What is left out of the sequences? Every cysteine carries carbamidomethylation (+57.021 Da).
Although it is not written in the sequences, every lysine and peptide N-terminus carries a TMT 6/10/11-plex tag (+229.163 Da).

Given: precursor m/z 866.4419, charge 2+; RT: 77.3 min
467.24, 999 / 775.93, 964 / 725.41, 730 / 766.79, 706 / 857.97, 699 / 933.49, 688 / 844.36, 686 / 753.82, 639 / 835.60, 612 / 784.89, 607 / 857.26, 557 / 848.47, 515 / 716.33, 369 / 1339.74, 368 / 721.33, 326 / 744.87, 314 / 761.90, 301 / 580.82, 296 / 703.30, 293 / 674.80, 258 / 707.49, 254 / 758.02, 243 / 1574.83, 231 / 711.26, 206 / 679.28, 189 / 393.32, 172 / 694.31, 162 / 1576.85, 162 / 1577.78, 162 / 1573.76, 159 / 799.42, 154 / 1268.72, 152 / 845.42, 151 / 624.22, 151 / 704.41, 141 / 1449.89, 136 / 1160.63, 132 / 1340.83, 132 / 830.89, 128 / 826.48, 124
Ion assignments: 393.32 is b1, 467.24 is b6++ or y4-H2O, 580.82 is b8++, 674.80 is b10++, 703.30 is b4-H2O, 721.33 is b4, 725.41 is b11++, 775.93 is b12++, 799.42 is y7, 857.26 is precursor-H2O++, 933.49 is b6, 1160.63 is b8, 1268.72 is y11, 1339.74 is y12, 1340.83 is y12 M+1, 1449.89 is b11
Proposed sequence: YATRPDLNSTTTY
Confidence: secure
Not ruled out: none in contention
Modifications: only the fixed ones
Chemical formula: C73[13C]4H119N18[15N]O26
Error: +0.8 ppm
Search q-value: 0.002
Protein match: Oxysterol-binding protein-related protein 8 (PAPYR_5827, A0ABQ8UJ28)
Cleavage: one end was not made by the enzyme

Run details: The sample was taken from Paratrimastix pyriformis. Recorded for this sample: material: cells; tmt channels: differential centrifugation subcellular fractions (LOPIT). Digest: trypsin. Acquisition: CID on Orbitrap Fusion. The fragment scans are low resolution (about ±0.5 m/z).